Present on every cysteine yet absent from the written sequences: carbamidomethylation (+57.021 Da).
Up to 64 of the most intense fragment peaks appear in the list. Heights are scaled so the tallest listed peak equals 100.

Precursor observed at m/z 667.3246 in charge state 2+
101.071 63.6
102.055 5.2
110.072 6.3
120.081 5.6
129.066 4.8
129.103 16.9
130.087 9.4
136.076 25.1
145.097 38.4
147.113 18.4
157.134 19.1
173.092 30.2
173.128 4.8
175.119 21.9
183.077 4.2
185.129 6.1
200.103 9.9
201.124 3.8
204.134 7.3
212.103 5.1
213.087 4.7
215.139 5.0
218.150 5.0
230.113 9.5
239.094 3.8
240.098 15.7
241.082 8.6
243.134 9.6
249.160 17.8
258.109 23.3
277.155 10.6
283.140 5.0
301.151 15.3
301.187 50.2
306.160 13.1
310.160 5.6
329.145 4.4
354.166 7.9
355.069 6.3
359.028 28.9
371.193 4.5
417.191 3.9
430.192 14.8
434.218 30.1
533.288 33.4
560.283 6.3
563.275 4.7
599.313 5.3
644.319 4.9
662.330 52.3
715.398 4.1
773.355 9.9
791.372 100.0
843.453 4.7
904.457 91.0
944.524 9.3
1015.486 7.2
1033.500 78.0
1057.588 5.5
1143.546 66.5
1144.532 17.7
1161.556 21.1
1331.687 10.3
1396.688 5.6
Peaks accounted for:
y(1) +R	175.12
y(2) +M	306.16
y(3) +Q	434.22
y(4) +V	533.29
y(5) +E	662.33
y(6) +E	791.37
y(7) +L	904.46
y(8) +E	1033.50
y(9) +Q	1161.56
b(2) +TA	173.09
b(3) +Q	301.15
b(4) +E	430.19
y(3)-NH3	417.19
y(5)-H2O	644.32
y(6)-H2O	773.36
y(8)-H2O	1015.49
y(9)-H2O	1143.55
y(9)-NH3	1144.53
b(3)-H2O	283.14
a(2)	145.10
int. AQ	200.10
int. EL-CO	215.14
int. QE-CO	230.11
int. QE-H2O	240.10
int. EL	243.13
int. QE	258.11
int. AQE	329.15
int. QEL	371.19
imm. Q	101.07
imm. E	102.06
Top candidate: TAQELEEVQMR, 99%
Modifications: none; Chemical formula: C54H92N16O21S; Share of listed intensity explained: 70%; Bonds covered: 9 of 10; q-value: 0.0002; Protein match: DM10 domain-containing protein (Tb11.47.0006, Q387A9); Protein's organism: Trypanosoma brucei; Neutral mass: 1332.635 Da

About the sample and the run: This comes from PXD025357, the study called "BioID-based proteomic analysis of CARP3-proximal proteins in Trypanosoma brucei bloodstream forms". Sample source (organism): Trypanosoma brucei. Experimental condition: material: cells; time: bloodstream form. Proteolytic enzyme: trypsin. Run on Q Exactive. Where isotope peaks gave a fragment's charge, it was converted to its singly charged m/z.